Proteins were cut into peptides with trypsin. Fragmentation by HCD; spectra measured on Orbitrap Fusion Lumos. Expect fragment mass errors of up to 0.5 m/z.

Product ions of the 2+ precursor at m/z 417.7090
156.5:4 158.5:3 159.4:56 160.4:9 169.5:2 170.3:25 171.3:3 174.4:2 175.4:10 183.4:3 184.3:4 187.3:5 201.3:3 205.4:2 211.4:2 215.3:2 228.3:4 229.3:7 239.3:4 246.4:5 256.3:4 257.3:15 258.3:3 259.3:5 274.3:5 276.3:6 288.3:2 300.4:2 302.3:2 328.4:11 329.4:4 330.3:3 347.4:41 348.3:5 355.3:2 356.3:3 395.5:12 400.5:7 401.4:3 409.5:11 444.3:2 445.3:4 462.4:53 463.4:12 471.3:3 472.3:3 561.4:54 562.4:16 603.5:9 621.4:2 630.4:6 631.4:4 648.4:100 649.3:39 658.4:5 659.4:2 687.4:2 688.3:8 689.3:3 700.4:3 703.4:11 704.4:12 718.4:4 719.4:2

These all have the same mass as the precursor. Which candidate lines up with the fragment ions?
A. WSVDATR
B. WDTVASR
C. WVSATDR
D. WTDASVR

A
The b and y ions that match come to 7 for A, 3 for B, 4 for C and 5 for D.

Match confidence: 99%
Fragment ions: 175.4 [y1+] | 246.4 [a2+] | 256.3 [b2-H2O+] | 257.3 [b2-NH3+] | 259.3 [y2-NH3+] | 274.3 [b2+] | 276.3 [y2+] | 347.4 [y3+] | 355.3 [b3-H2O+] | 444.3 [y4-H2O+] | 445.3 [y4-NH3+] | 462.4 [y4+] | 463.4 [y4+ iso1] | 561.4 [y5+] | 562.4 [y5+ iso1] | 630.4 [y6-H2O+] | 648.4 [y6+] | 649.3 [y6+ iso1]